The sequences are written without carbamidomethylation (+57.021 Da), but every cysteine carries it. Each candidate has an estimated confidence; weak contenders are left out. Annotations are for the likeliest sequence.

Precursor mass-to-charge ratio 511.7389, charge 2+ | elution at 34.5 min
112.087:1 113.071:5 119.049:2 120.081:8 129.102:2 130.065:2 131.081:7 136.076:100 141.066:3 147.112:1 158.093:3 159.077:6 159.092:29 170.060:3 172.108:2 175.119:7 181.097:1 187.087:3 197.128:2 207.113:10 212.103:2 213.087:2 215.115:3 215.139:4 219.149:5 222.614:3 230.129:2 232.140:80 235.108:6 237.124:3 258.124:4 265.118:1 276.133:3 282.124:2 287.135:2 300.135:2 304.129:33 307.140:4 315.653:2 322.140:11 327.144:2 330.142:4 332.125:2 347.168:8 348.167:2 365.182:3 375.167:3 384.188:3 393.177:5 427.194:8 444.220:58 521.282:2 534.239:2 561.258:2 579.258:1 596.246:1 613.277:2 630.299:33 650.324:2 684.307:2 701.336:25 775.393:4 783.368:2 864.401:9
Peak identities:
- immonium R-NH3, 112.087
- a2, 131.081
- immonium Y, 136.076
- b2-H2O, 141.066
- y1-NH3, 158.093
- b2, 159.077
- immonium W, 159.092
- y1, 175.119
- int. YA-CO, 207.113
- int. PD, 213.087
- y2-NH3, 215.115
- y4^2+, 222.614
- int. AW-CO, 230.129
- y2, 232.140
- int. YA, 235.108
- int. TY-CO, 237.124
- int. AW, 258.124
- int. TY, 265.118
- b3-H2O, 304.129
- y5-NH3^2+, 307.140
- y5^2+, 315.653
- b3, 322.140
- y3-NH3, 330.142
- y3, 347.168
- a4, 365.182
- b4-H2O, 375.167
- b4, 393.177
- y4-NH3, 427.194
- y4, 444.220
- b5, 579.258
- y5-NH3, 613.277
- y5, 630.299
- y6-NH3, 684.307
- y6, 701.336
- y7, 864.401
Putative peptide: GTYAWPDGR
Match probability: 99%
Modifications: none
Formula: C46H63N13O14
Calculated monoisotopic mass: 1021.4617 Da
Intensity explained: 87%
Bonds covered: 7 of 8
Precursor neutral mass: 1021.463 Da
Residues whose order the peaks leave open: G1-T2

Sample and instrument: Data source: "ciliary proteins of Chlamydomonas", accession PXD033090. The specimen is from Chlamydomonas reinhardtii. Sample details: strain: 21gr (CC-1690, mt+); genotype: wild type; material: cilia. The protease here was trypsin. Instrument = Q Exactive HF; fragmentation = HCD.